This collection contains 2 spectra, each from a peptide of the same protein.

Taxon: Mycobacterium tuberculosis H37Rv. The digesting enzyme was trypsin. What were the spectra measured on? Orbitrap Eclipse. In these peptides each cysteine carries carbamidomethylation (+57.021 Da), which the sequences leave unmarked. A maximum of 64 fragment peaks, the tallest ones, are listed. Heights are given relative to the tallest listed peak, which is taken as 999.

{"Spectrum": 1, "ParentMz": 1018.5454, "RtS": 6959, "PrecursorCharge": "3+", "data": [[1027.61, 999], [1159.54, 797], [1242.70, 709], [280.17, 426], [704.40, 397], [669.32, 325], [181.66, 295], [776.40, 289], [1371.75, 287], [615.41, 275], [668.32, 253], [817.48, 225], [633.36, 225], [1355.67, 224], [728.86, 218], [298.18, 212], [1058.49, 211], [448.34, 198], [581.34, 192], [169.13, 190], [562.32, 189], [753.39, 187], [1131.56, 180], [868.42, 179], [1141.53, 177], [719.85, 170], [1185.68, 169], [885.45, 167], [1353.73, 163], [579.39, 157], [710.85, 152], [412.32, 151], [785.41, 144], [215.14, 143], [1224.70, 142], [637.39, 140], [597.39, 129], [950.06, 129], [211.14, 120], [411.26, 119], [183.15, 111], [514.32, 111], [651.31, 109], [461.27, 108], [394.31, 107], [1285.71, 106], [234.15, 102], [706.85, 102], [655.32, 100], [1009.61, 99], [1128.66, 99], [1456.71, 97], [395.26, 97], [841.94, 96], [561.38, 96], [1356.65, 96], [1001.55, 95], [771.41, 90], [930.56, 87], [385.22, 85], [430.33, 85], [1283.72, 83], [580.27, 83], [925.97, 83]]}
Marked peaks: 234.15 y2, 461.27 y4, 562.32 y5, 633.36 y6, 704.40 y7, 817.48 y8, 930.56 y9, 1027.61 y10, 514.32 y10++, 1128.66 y11, 1185.68 y12, 1242.70 y13, 1371.75 y14, 385.22 b3, 581.34 b5, 753.39 b7, 868.42 b8, 1058.49 b9, 1159.54 b10, 580.27 b10++, 1355.67 b12, 1456.71 b13, 728.86 b13++, 785.41 b14++, 841.94 b15++, 1009.61 y10-H2O, 1224.70 y13-H2O, 1353.73 y14-H2O, 1141.53 b10-H2O, 669.32 b12-H2O++, 719.85 b13-H2O++, 776.40 b14-H2O++, 925.97 b17-H2O++, 183.15 internal LP-CO, 211.14 internal LP, 215.14 internal TL, 280.17 internal TPV-H2O, 298.18 internal TPV, 395.26 internal PLIA, 411.26 internal PVTL
Match: DRLPVGDDW(+3.99)TPVTLLEGGTPLIAATNLSK [90%]

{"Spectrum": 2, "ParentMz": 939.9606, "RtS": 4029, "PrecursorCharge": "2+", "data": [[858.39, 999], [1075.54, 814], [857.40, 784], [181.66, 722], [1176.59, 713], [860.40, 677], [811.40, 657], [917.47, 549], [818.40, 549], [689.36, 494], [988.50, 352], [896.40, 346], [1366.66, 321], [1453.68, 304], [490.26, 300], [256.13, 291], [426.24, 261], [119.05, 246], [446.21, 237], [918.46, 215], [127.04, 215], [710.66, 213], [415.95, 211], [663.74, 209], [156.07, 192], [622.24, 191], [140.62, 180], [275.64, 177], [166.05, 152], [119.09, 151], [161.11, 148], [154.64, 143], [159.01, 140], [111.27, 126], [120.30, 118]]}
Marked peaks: 490.26 y4, 689.36 y6, 818.40 y7, 917.47 y8, 988.50 y9, 1075.54 y10, 1176.59 y11, 1366.66 y12, 1453.68 y13, 811.40 y15++, 426.24 b5, 256.13 internal SPA, 446.21 internal PASW(+3.99)
Match: IGSPASW(+3.99)TSAVEAQQQSK [90%]

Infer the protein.
Threonine synthase (thrC, P9WG59).

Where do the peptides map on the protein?
DRLPVGDDWTPVTLLEGGTPLIAATNLSK (21-49), IGSPASWTSAVEAQQQSK (252-269).

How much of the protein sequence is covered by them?
Residue count: 47 covered of 360 total (13%).